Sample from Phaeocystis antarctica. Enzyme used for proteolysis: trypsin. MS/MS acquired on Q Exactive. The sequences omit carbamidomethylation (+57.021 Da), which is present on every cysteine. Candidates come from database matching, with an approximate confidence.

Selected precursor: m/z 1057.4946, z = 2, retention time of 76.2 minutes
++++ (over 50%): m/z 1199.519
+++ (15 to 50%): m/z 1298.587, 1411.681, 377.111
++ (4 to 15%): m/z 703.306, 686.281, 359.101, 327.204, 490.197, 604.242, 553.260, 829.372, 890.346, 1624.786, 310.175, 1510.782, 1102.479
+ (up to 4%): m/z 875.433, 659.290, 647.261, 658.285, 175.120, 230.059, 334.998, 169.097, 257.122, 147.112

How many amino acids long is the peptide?
19 amino acid residues.

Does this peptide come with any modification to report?
None.

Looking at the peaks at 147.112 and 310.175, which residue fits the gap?
For a gap of 163.063, the match is tyrosine (Y), with residue mass 163.063.

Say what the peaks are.
147.112 -> y1 | 310.175 -> y2 | 553.260 -> y5 | 829.372 -> y7 | 1102.479 -> y10 | 1199.519 -> y11 | 1298.587 -> y12 | 1411.681 -> y13 | 1624.786 -> y15 | 377.111 -> b3 | 490.197 -> b4 | 604.242 -> b5 | 703.306 -> b6 | 230.059 -> b2-H2O | 359.101 -> b3-H2O | 686.281 -> b6-NH3 | 327.204 -> LNV internal

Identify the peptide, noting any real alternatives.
{"CSELNVIVPGSEFEGGEYK": "99%"}

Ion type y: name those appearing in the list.
y1, y2, y5, y7, y10, y11, y12, y13 and y15.

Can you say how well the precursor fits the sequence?
The m/z should be 1057.4910 in theory, so the error is +3.4 ppm.

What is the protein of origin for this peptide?
C-CAP/cofactor C-like domain-containing protein (PANT1444_LOCUS18842, A0A7S0I044), residues 203 to 221.